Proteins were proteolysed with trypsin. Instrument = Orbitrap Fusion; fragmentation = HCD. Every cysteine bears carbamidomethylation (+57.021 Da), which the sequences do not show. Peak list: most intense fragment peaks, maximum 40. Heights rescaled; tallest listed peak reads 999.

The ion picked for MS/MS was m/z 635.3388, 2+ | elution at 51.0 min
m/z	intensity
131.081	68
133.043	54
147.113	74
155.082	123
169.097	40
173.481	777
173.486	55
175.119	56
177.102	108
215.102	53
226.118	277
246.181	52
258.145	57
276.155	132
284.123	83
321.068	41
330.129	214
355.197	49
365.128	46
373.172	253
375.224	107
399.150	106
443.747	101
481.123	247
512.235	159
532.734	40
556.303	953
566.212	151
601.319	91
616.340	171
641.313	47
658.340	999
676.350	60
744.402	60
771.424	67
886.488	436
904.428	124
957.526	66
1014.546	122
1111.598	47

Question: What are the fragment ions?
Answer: 147.113: y1 | 246.181: y2 | 375.224: y3 | 676.350: y6 | 886.488: y8 | 443.747: y8++ | 957.526: y9 | 1014.546: y10 | 1111.598: y11 | 556.303: y11++ | 658.340: y6-H2O | 771.424: y7-H2O | 131.081: a2 | 155.082: internal PG | 169.097: internal AP | 226.118: internal APG | 330.129: internal EAE | 641.313: internal PITEAE

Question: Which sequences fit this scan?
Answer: SAPGAPITEAEVK, probability 0.99
Another precursor seems to contribute: GFCCQGGDIVR, 2+, precursor 634.78. Ions: 175.119: y1 | 365.128: b3 | 616.340: y6 | 744.402: y7 | 904.428: y8